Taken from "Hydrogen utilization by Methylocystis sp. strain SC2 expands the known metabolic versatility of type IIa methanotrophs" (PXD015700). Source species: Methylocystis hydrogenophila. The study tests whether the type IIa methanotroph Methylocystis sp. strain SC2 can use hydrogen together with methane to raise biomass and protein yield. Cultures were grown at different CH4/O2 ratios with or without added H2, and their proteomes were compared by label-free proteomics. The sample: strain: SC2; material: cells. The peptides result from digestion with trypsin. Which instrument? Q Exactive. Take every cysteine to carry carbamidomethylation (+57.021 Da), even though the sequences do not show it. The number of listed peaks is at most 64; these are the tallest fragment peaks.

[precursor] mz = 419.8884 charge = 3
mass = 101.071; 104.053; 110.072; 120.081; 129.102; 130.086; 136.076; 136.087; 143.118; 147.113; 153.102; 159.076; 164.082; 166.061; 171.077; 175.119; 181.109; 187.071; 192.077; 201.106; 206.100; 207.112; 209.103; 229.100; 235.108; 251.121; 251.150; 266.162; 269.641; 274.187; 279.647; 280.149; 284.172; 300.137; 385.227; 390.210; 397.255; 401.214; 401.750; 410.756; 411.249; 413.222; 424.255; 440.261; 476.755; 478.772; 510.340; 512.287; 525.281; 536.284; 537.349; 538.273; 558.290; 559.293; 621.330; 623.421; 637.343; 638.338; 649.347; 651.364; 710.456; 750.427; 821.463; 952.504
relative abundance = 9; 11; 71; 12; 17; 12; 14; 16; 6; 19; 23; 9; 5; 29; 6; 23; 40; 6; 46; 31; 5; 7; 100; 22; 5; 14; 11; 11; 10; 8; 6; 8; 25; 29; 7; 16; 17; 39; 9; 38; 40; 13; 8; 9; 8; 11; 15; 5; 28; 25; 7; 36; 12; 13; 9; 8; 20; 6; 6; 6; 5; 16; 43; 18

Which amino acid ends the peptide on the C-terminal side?
Residue: arginine (R).

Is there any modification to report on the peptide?
No, none to report.

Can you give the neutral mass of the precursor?
Result 1256.643 Da; calc: (m/z − 1.00728) × 3.

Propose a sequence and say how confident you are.
AHPMALVHPER
How sure: near certain, 99%

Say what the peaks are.
immonium M 104.053
immonium H 110.072
y1+ 175.119
a2+ 181.109
int(PM-CO) 201.106
b2+ 209.103
int(PM) 229.100
y4++ 269.641
int(PMA) 300.137
y3+ 401.214
int(PMAL) 413.222
y8++ 476.755
int(PMALV) 512.287
y9++ 525.281
y4+ 538.273
y5+ 637.343
int(PMALVH) 649.347
y6+ 750.427
y7+ 821.463
y8+ 952.504

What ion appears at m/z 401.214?
m/z 401.214 is due to y3+, that is, the last 3 residues (PER), charge 1+.